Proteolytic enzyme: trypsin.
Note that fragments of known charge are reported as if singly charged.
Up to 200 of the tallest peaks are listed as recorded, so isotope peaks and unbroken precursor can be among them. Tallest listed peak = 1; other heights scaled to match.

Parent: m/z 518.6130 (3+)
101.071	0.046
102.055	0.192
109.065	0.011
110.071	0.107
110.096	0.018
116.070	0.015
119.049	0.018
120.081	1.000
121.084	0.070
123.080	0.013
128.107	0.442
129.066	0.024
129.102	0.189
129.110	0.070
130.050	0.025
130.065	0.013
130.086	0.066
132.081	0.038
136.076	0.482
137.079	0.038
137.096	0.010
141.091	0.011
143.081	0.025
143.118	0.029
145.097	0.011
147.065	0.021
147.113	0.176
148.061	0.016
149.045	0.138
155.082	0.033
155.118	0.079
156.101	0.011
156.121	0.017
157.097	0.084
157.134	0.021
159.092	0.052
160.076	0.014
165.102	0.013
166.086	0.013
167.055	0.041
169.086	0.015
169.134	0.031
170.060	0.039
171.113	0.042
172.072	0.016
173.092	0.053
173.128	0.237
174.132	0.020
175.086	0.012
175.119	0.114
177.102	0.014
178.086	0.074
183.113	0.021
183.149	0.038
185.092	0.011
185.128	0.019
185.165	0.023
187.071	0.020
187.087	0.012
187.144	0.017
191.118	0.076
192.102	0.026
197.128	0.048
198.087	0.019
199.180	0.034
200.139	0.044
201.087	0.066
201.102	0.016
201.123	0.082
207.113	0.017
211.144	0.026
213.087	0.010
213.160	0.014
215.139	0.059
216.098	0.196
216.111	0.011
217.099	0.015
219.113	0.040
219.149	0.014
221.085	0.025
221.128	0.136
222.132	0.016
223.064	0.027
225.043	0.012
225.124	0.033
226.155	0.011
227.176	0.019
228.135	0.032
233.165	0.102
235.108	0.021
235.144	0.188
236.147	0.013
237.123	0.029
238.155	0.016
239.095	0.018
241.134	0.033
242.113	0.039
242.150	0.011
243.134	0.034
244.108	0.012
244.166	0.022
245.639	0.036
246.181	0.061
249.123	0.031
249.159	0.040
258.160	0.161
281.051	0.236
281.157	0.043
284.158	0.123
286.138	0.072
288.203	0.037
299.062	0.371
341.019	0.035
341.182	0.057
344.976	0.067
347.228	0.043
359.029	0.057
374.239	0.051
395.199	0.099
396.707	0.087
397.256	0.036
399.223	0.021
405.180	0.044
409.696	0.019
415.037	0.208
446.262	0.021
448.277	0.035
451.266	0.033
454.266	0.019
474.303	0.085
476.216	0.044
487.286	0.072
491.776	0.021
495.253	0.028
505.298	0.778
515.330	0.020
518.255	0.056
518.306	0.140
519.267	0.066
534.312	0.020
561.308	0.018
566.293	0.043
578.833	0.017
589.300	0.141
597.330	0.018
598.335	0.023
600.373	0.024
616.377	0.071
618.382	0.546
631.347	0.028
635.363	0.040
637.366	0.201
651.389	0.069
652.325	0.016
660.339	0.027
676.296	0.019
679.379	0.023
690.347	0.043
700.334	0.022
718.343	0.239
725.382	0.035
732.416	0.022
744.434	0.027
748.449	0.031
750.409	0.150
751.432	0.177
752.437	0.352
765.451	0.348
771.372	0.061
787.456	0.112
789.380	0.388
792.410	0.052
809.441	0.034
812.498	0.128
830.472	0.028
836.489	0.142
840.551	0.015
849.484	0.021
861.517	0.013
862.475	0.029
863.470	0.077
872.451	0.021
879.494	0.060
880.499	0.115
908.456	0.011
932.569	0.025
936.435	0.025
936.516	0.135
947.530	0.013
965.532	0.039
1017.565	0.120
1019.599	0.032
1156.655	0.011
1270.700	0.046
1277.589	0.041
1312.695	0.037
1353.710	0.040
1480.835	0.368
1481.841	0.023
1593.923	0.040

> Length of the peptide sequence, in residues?
14 residues long.

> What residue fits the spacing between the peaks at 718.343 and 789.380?
Measured gap 71.037 versus residue mass 71.037: a match to alanine (A).

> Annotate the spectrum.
[(147.113, "y1 +K"), (246.181, "y2 +V"), (347.228, "y3 +T"), (448.277, "y4 +T"), (505.298, "y5 +G"), (618.382, "y6 +L"), (765.451, "y7 +F"), (836.489, "y8 +A"), (965.532, "y9 +E"), (405.180, "b3 +M(ox)KE"), (589.300, "b5 +IA"), (718.343, "b6 +E"), (789.380, "b7 +A"), (129.102, "y1-H2O"), (130.086, "y1-NH3"), (487.286, "y5-H2O"), (600.373, "y6-H2O"), (341.182, "b3-CH4SO"), (454.266, "b4-CH4SO"), (700.334, "b6-H2O"), (725.382, "b7-CH4SO"), (771.372, "b7-H2O"), (872.451, "b8-CH4SO"), (561.308, "a5"), (690.347, "a6"), (102.055, "imm. E"), (120.081, "imm. F"), (121.084, "imm. F 13C")]

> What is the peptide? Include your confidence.
1. M(ox)KEIAEAFLGTTVK	confident

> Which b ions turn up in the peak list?
b3, b5, b6 and b7.

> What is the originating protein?
Heat shock cognate 70 kDa protein 2 (LOC104234260, A0A1U7X1S7, Nicotiana sylvestris), residues 131 to 144; it is shared, with other genes numbering 1.

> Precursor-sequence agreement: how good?
The error is +0.1 ppm relative to the theoretical m/z of 518.6130.